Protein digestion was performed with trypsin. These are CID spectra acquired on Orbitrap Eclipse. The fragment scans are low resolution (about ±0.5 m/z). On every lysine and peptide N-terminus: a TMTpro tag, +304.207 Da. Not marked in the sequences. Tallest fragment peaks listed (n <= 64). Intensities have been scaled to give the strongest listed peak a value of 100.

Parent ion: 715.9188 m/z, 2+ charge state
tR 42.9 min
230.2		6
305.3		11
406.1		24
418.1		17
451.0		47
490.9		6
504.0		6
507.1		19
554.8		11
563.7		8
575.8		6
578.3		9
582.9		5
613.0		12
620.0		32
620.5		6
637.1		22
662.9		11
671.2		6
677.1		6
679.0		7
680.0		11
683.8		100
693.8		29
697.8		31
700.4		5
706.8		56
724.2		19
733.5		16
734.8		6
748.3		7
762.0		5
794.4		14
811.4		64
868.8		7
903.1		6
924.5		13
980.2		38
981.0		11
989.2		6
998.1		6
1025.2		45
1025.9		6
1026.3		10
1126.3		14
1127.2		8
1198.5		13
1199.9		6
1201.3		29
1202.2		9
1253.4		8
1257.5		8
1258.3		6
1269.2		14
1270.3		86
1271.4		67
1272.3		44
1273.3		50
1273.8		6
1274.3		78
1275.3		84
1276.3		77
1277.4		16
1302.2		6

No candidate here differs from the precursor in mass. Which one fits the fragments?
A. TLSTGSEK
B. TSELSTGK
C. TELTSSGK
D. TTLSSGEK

(D)
Ion matches (b and y): 5 for A, 4 for B, 4 for C and 11 for D.

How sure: high
Assignments: y1 at 451.0; y3 at 637.1; y4 at 724.2; y5 at 811.4; y6 at 924.5; y7 at 1025.2; b1 at 406.1; b2 at 507.1; b3 at 620.0; b5 at 794.4; b7 at 980.2; y7-H2O(2+) at 504.0; precursor-H2O(2+) at 706.8; b7 M+1 at 981.0